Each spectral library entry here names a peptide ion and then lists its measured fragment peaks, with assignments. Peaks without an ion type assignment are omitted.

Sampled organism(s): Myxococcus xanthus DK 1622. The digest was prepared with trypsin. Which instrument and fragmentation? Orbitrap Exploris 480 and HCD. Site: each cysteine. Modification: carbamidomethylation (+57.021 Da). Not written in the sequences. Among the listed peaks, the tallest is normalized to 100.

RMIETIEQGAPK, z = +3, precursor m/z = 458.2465
372.2239 30 y4
373.2337 13 a3
401.2342 30 b3
483.2590 19 y5-NH3
500.2811 25 y5
530.2778 44 b4
603.3265 26 a5
611.3163 23 y6-H2O
613.3102 50 b5-H2O
629.3268 80 y6
631.3235 100 b5
873.4582 13 b7
Probability: 99%

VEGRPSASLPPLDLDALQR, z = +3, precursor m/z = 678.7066
308.1995 2 internal-LPP
383.6967 2 b8-H2O++
392.7011 3 b8++
423.2244 6 internal-PPLD
440.2386 2 b9-H2O++
449.2432 3 b9++
487.3014 6 y4
488.7674 2 b10-H2O++
497.7701 4 b10++
520.7913 10 y9++
546.3004 3 b11++
569.3167 100 y10++
602.3276 6 y5
651.3374 3 internal-PPLDLD
669.3685 2 y12++
715.4084 8 y6
766.3831 4 b8-H2O
784.3939 12 b8
830.4348 12 y7
869.4831 22 a9
879.4648 2 b9-H2O
897.4783 60 b9
943.5214 6 y8
1040.5724 32 y9
1137.6265 13 y10
Probability: 99%

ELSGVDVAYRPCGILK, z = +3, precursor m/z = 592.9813
260.1968 18 y2
272.1249 5 internal-GVD
312.1552 11 b3-H2O
359.1559 13 internal-SGVD
369.1773 14 b4-H2O
422.2438 6 y7++
503.7786 5 y8++
539.2974 23 y9++
585.3004 9 b11-H2O++
588.8320 30 y10++
646.3452 100 y11++
687.3871 8 y6
695.8792 22 y12++
724.3895 42 y13++
767.9063 93 y14++
1006.5472 8 y8
1077.5889 12 y9
1291.6890 5 y11
Probability: 99%